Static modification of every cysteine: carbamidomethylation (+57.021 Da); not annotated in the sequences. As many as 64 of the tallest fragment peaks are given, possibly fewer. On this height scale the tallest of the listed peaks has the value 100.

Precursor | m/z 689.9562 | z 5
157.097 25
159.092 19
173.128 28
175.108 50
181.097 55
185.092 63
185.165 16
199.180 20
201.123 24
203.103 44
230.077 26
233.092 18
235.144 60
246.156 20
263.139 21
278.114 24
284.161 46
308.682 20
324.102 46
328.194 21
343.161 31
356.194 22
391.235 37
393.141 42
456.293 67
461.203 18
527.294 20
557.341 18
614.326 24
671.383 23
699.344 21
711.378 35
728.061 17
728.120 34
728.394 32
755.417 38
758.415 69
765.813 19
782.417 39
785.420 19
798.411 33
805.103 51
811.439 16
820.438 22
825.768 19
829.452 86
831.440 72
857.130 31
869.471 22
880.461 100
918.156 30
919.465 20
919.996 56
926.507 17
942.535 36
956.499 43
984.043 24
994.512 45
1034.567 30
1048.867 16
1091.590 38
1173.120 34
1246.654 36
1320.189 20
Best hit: TTVYNDLFFYNTKTVEWRQLKSPSGPTPR
Posterior probability: 0.99
Alternative assignments: none
Formula: C158H237N41O46 | Theoretical neutral mass: 3444.7466 Da | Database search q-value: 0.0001 | Taxon: Drosophila melanogaster
Interpreted peaks: 527.29 y5; 614.33 y6; 711.38 y7; 356.19 y7^2; 798.41 y8; 926.51 y9; 755.42 y13^2; 869.47 y15^2; 920.00 y16^2; 984.04 y17^2; 1034.57 y18^2; 1091.59 y19^2; 728.06 y19^3; 1173.12 y20^2; 782.42 y20^3; 1246.65 y21^2; 831.44 y21^3; 1320.19 y22^2; 880.46 y22^3; 918.16 y23^3; 956.50 y24^3; 994.51 y25^3; 1048.87 y26^3; 203.10 b2; 185.09 b2-H2O; 284.16 b3-H2O; 175.11 a2; 173.13 int. TV-CO; 201.12 int. TV; 230.08 int. ND; 235.14 int. VY-CO; 263.14 int. VY; 278.11 int. YN; 343.16 int. NDL; 393.14 int. YND; 159.09 Imm-W; 728.39 y19^3 isotope

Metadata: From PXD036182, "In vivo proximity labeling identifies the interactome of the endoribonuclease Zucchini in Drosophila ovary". The sample comes from Drosophila melanogaster. Conditions of this sample: material: ovary; genotype: transgenic Zucchini-TurboID; treatment: bait: Zucchini-TurboID; extract: streptavidin-enriched biotinylated peptides. The digest was prepared with trypsin. For these measurements the instrument was Orbitrap Eclipse and fragmentation was done by HCD.